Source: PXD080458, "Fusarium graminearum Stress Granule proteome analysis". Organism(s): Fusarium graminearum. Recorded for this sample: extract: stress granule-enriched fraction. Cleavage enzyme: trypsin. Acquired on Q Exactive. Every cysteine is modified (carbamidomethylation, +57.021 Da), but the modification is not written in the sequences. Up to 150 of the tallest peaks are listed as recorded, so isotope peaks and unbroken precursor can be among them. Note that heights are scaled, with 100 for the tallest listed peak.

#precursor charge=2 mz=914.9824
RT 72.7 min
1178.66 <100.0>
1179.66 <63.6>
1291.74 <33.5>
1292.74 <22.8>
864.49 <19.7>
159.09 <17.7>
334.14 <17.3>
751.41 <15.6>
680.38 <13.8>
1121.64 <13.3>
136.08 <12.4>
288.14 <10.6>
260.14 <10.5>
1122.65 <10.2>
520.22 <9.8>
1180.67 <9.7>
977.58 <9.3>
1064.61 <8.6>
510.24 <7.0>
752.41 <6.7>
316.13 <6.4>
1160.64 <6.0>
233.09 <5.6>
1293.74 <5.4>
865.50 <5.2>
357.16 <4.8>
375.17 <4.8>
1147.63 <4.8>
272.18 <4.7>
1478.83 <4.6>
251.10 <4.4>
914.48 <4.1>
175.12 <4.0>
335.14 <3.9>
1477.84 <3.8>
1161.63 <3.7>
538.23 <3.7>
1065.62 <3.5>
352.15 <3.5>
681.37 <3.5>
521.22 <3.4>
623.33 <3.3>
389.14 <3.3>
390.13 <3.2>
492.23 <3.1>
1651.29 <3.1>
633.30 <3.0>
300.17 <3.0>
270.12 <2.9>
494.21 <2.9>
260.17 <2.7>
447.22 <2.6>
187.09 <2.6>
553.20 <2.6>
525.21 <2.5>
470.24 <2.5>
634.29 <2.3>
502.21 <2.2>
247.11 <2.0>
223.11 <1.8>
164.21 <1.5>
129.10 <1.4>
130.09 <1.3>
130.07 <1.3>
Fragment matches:
imm Y 136.08
imm W 159.09
y1 175.12
a2 223.11
b2-H2O 233.09
b2 251.10
internal TW-CO 260.14
internal TW-H2O 270.12
internal WI-CO 272.18
internal TW 288.14
internal WI 300.17
b3-H2O 334.14
b3-H2O 13C 335.14
b3 352.15
internal STW-H2O 357.16
internal STW 375.17
b4-H2O 520.22
b4 538.23
b5-H2O 633.30
y6 680.38
y6 13C 681.37
y7 751.41
y7 13C 752.41
y8 864.49
y8 13C 865.50
y9 977.58
y10 1064.61
y10 13C 1065.62
y11 1121.64
y12-H2O 1160.64
y12-NH3 1161.63
y12 1178.66
y12 13C 1179.66
y12 13C2 1180.67
y13 1291.74
y13 13C 1292.74
y13 13C2 1293.74
Peptide: YSTWIGGSILAGLSTFR
Est. probability: 99%
PTMs: none | Theoretical neutral mass: 1827.9519 Da | Precursor mass error: -0.9 ppm | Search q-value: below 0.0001 | Species: Gibberella zeae | Observed mass: 1827.950 Da | Residues whose order the peaks leave open: Y1-S2, G12-F16